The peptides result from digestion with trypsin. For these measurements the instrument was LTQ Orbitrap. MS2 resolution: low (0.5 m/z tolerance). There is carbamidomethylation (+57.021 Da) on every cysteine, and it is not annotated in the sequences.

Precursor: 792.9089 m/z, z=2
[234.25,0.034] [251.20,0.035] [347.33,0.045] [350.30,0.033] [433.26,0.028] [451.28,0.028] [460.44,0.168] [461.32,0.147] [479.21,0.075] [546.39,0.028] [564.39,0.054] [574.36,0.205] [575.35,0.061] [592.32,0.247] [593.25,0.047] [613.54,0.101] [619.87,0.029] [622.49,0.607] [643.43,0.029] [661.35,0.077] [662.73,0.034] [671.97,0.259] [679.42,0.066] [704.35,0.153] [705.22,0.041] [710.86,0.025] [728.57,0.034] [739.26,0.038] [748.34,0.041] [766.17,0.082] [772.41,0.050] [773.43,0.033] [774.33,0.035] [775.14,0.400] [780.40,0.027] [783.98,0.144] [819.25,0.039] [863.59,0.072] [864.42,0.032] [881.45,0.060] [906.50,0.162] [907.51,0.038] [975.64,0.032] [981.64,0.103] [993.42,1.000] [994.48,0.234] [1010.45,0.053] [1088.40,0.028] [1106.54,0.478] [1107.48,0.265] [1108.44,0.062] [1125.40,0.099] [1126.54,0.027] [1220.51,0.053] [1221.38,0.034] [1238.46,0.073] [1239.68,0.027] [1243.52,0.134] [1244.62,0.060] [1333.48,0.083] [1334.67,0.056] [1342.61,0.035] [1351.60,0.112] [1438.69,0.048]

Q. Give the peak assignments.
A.
234.25,y2
347.33,y3
460.44,y4
704.35,y6
906.50,y8
993.42,y9
1106.54,y10
1243.52,y11
622.49,y11²⁺
1342.61,y12
671.97,y12²⁺
479.21,b4
592.32,b5
679.42,b6
881.45,b8
1010.45,b9
1125.40,b10
1238.46,b11
1351.60,b12
613.54,y11-H2O²⁺
574.36,b5-H2O
661.35,b6-H2O
748.34,b7-H2O
1220.51,b11-H2O
1333.48,b12-H2O
451.28,a4
564.39,a5
783.98,precursor-H2O²⁺
593.25,b5 isotope
705.22,y6 isotope
907.51,y8 isotope
994.48,y9 isotope
1126.54,b10 isotope
1221.38,b11-H2O isotope
1244.62,y11 isotope
1334.67,b12-H2O isotope

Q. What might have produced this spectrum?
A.
1. EIVHLSSDEDLLSK	confident

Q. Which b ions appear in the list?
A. b4, b5, b6, b8, b9, b10, b11 and b12.